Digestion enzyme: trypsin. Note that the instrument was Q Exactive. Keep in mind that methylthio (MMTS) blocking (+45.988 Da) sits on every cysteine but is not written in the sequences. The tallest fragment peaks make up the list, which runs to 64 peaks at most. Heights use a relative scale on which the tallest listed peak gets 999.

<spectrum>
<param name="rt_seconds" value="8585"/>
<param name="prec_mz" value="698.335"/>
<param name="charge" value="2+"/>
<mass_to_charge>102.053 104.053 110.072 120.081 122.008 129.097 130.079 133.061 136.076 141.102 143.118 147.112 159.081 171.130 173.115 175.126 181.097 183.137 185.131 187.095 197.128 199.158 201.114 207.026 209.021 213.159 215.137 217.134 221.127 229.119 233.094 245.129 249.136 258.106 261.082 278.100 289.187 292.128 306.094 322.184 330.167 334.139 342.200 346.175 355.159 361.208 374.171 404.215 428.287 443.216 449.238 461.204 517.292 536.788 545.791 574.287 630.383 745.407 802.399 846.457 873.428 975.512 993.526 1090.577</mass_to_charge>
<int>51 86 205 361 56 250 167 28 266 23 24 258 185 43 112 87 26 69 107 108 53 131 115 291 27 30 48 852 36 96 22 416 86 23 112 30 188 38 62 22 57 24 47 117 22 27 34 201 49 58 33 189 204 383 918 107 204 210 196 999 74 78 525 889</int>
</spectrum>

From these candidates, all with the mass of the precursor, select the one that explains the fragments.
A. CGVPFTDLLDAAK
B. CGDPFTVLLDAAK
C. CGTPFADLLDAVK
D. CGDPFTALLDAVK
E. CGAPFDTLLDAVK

Answer A: CGVPFTDLLDAAK. Matched b and y ions: 11 for A, 6 for B, 2 for C, 2 for D and 2 for E.

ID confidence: almost certain
Annotated peaks: y8 at 846.457, y10^2 at 545.791, y10 at 1090.577, int. PF-28 at 217.134, y9 at 993.526, int. PF at 245.129, y10-18^2 at 536.788, immonium F at 120.081, b2 at 207.026, y1 at 147.112, y7 at 745.407, y6 at 630.383, y4 at 404.215, int. PFTD at 461.204, y3 at 289.187, int. PFT at 346.175, int. PFTDL at 574.287, int. DL at 229.119, y9-18 at 975.512, b3 at 306.094, int. TDL at 330.167, a1 at 122.008, int. VP at 197.128, int. DLL at 342.200, a3 at 278.100